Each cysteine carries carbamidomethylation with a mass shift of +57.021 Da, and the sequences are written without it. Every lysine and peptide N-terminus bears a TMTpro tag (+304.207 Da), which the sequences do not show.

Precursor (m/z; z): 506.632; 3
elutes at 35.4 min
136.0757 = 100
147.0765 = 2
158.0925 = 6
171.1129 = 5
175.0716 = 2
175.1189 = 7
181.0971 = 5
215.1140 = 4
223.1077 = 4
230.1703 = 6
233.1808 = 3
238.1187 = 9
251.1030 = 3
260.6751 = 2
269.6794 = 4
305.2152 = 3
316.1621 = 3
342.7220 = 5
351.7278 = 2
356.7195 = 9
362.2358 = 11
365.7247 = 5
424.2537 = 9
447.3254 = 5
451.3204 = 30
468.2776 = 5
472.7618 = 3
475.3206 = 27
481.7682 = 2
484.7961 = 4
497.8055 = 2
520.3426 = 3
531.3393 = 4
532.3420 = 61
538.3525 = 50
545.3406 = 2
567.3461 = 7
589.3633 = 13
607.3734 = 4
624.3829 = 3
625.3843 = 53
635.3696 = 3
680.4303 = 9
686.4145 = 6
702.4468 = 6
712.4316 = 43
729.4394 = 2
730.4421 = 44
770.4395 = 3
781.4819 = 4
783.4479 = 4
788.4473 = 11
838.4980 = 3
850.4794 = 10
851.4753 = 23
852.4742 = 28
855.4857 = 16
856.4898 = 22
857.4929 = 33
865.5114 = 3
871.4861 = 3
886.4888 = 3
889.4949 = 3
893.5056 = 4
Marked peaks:
| m/z | ion |
|---|---|
| 451.3204 | y1 +K |
| 538.3525 | y2 +S |
| 269.6794 | y2²⁺ |
| 625.3843 | y3 +S |
| 788.4473 | y4 +Y |
| 889.4949 | y5 +T |
| 362.2358 | b1 +G |
| 475.3206 | b2 +I |
| 532.3420 | b3 +G |
| 730.4421 | b5 +PT |
| 893.5056 | b6 +Y |
| 520.3426 | y2-H2O |
| 260.6751 | y2-H2O²⁺ |
| 607.3734 | y3-H2O |
| 770.4395 | y4-H2O |
| 871.4861 | y5-H2O |
| 712.4316 | b5-H2O |
| 447.3254 | a2 |
| 702.4468 | a5 |
| 865.5114 | a6 |
| 147.0765 | internal-SS-CO |
| 171.1129 | internal-IG |
| 175.0716 | internal-SS |
| 223.1077 | internal-YS-CO |
| 251.1030 | internal-YS |
| 136.0757 | imm(Y) |
| 305.2152 | whole tag |
Best candidate: GIGPTYSSK - very strong
Mods: only the fixed ones
Elemental formula: C56[13C]14H114N12[15N]4O20
Calculated monoisotopic mass: 1516.8746 Da
Intensity explained: 63%
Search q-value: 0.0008
Taxon: Mus musculus
Precursor neutral mass: 1516.874 Da

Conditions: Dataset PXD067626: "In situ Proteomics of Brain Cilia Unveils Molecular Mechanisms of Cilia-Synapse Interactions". The sample was sourced from Mus musculus. Experimental condition: extract: streptavidin-enriched biotinylated proteins; fraction: fraction 8. Digestion enzyme: trypsin. Acquired with HCD fragmentation.